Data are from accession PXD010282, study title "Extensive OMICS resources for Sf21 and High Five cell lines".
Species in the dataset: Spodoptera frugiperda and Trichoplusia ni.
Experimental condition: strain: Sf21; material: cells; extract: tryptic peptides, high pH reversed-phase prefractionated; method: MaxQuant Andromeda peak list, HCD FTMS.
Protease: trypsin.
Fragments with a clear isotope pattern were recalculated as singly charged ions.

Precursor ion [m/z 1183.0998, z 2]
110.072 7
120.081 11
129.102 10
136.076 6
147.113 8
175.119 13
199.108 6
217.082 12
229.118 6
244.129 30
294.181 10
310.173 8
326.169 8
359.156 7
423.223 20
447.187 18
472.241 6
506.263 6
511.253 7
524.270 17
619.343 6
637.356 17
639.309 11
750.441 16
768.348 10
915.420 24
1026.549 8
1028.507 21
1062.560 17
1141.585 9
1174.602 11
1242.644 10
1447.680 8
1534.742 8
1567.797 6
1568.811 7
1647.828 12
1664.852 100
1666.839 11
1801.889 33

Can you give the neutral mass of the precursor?
(m/z − 1.00728) × 2 = 2364.185 Da.

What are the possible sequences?
SGVLDGATPPVETIIFENTNYK
Confidence in the match: 99%
Alternative assignments: none close

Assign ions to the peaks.
y14: 1664.85
b3: 244.13
y7: 915.42
y8: 1028.51
internal PPVE: 423.22
internal PPVET: 524.27
internal PPVETI: 637.36
y14-NH3: 1647.83
y5: 639.31
imm F: 120.08
y10: 1242.64
internal PPV: 294.18
y6: 768.35
y1-H2O: 129.10
y9: 1141.59
y1: 147.11
internal PVE: 326.17
y2: 310.17
y13 isotope: 1568.81
b6-H2O: 511.25
b5: 472.24
internal TP: 199.11
internal LD: 229.12
y13: 1567.80
imm Y: 136.08

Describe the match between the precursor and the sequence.
Taking 1183.0997 as the calculated m/z, the error equals +0.1 ppm.